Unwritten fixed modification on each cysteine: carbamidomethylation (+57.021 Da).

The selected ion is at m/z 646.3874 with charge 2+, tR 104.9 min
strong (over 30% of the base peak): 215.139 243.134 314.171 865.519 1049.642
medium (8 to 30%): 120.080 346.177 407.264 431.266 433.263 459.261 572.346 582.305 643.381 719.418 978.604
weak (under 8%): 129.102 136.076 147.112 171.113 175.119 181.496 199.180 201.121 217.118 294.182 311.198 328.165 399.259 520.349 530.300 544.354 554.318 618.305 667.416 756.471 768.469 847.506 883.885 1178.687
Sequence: IEALPTFIIFK [0.99]
Mods: none
Elemental formula: C65H102N12O15
Bonds covered: 10 of 10
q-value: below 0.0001
Protein: Thioredoxin domain-containing protein (KIW84_065177, A0A9D4WDL6)
Residues: 158-168
Measured neutral mass: 1290.760 Da
Residues the ladder does not order: none
Fragment assignments: 120.080 = imm. F, 129.102 = y1-H2O, 147.112 = y1, 215.139 = a2, 243.134 = b2, 294.182 = y2, 314.171 = b3, 328.165 = int. PTF-H2O, 346.177 = int. PTF, 407.264 = y3, 433.263 = y7++, 459.261 = int. LPTF, 520.349 = y4, 572.346 = int. PTFII, 667.416 = y5, 719.418 = int. PTFIIF, 768.469 = y6, 847.506 = y7-H2O, 865.519 = y7, 978.604 = y8, 1049.642 = y9, 1178.687 = y10

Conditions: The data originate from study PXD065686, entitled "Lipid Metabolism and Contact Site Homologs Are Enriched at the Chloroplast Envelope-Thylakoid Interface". organism=Lathyrus oleraceus. Pea chloroplasts were lysed, and membranes were separated on discontinuous then continuous sucrose gradients. Fractions were TCA-precipitated, gel-loaded and digested in-gel with trypsin. Peptides were run by nano-LC-MS/MS on a CSH C18 column with an Orbitrap Eclipse and searched with Mascot. The sample: material: chloroplast membrane fraction; extract: sucrose gradient membrane fraction, in-gel tryptic digest. The digesting enzyme was trypsin. Instrument of acquisition: Orbitrap Eclipse.